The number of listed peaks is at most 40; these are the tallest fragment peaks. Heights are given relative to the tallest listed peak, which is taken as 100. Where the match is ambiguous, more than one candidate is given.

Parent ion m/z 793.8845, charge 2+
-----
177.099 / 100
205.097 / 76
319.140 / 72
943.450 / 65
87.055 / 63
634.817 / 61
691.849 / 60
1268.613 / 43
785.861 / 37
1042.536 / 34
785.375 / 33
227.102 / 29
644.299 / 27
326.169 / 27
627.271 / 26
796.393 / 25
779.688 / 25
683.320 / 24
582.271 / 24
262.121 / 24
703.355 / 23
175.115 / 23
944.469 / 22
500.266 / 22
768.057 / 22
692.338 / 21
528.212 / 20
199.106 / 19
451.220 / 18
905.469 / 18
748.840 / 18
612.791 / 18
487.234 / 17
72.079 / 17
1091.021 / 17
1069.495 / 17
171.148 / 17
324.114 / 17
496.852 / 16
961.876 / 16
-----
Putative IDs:
1. GFNPEVFITMFER (prob. 99%)
Chemical formula: C74H107N17O20S | Theoretical neutral mass: 1585.7599 Da | Cleavages seen: 7 of 12 | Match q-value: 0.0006 | Protein: Carbohydrate ABC transporter permease (malFG-4, I3R824) | Location: 79-91 | Observed mass: 1585.754 Da
Annotation: 582.271 (y4) | 683.320 (y5) | 796.393 (y6) | 1042.536 (y8) | 1268.613 (y10) | 634.817 (y10^2) | 691.849 (y11^2) | 205.097 (b2) | 319.140 (b3) | 644.299 (b6) | 528.212 (b5-NH3) | 627.271 (b6-NH3) | 177.099 (a2) | 785.375 (prec-NH3^2) | 199.106 (int PE-CO) | 227.102 (int PE) | 326.169 (int PEV) | 72.079 (immonium V) | 87.055 (immonium N)

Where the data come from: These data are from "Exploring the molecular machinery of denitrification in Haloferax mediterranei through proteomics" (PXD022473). Taxon: Haloferax mediterranei ATCC 33500. Experimental condition: strain: R-4 (ATCC 33500); material: membrane fraction (detergent micelles); genotype: wild type; treatment: anaerobic with 50 mM nitrate (denitrifying); time: 6 days anaerobic incubation; medium: 20% salt water with 0.5% yeast extract; extract: Triton X-100 solubilised membrane proteins; method: reversed-phase peptide LC, positive ESI QTOF, Auto MS/MS. Protease: trypsin. Dissociation method: CID.